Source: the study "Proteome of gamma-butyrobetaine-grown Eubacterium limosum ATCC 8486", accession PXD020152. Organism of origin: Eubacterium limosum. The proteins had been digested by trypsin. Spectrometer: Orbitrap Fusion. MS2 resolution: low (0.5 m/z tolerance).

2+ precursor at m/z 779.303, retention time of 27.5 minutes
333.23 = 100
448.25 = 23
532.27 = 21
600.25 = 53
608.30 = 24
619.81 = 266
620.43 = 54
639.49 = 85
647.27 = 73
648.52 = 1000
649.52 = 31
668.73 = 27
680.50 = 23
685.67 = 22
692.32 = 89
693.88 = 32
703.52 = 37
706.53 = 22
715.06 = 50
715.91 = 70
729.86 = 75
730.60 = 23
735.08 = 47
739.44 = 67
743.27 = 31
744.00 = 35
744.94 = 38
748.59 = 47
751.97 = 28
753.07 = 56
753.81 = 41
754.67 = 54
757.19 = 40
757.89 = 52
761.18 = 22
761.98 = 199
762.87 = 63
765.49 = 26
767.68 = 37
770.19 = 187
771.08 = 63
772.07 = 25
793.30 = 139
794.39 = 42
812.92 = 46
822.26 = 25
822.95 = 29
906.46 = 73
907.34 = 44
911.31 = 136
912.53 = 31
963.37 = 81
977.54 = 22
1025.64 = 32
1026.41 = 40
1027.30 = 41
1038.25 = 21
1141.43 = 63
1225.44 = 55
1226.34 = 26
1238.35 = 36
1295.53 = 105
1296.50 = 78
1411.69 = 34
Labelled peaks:
mz,ion
333.23,y2 +WK
448.25,y3 +D
608.30,y4 +C(cam)
739.44,y5 +M
911.31,y7 +GD
1026.41,y8 +D
1141.43,y9 +N(deam)
619.81,y10++ +P
1295.53,y11 +G
648.52,y11++
729.86,y12++ +Y
532.27,b5
647.27,b6 +D
1225.44,b11
639.49,y11-H2O++
770.19,precursor-H2O++
1226.34,b11 isotope
1296.50,y11 isotope
Peptide: VYGPN(deam)DGDMC(cam)DWK
Confidence: secure
Close rivals: none found
Molecular formula: C66H92N16O24S2
Cleavages seen: 10 of 12
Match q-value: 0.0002